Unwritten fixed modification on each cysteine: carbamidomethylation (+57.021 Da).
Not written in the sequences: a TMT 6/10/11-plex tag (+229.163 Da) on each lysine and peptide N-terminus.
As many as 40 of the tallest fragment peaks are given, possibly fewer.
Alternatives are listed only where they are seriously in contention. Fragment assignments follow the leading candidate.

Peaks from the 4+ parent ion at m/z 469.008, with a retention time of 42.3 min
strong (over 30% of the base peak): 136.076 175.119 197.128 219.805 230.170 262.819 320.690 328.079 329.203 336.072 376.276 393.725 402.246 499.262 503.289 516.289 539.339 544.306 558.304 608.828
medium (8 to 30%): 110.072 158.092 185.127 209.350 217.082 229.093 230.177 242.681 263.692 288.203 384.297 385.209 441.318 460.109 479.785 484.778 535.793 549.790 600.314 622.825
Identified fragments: 158.092 y1-NH3, 175.119 y1, 217.082 internal-SE, 219.805 b3+++, 229.093 internal-NN, 230.170 cleaved tag, 262.819 b4+++, 288.203 y2, 320.690 b3-NH3++, 329.203 b3++, 385.209 b4-NH3++, 393.725 b4++, 402.246 y3, 484.778 b6-H2O++, 499.262 y4-NH3, 516.289 y4, 549.790 b7-NH3++, 558.304 b7++, 622.825 b8++
Leading candidate: RRDELSEEINNLR (prob. 99%)
PTMs: only the fixed ones
Monoisotopic mass: 1872.0016 Da
Explained intensity: 51%
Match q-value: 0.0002
From protein: Retrotransposon-derived protein PEG10 (PEG10, Q86TG7)
Residues: 5-17
Organism: Homo sapiens
Stretches of unproven order: R1-D3, L5-E7

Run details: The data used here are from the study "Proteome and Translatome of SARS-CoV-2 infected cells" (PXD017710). Sample: Homo sapiens. Conditions of this sample: run type: fraction series; material: cells; fraction: 2. Proteins were proteolysed with trypsin. The measurements used Q Exactive HF as the mass spectrometer and HCD for fragmentation.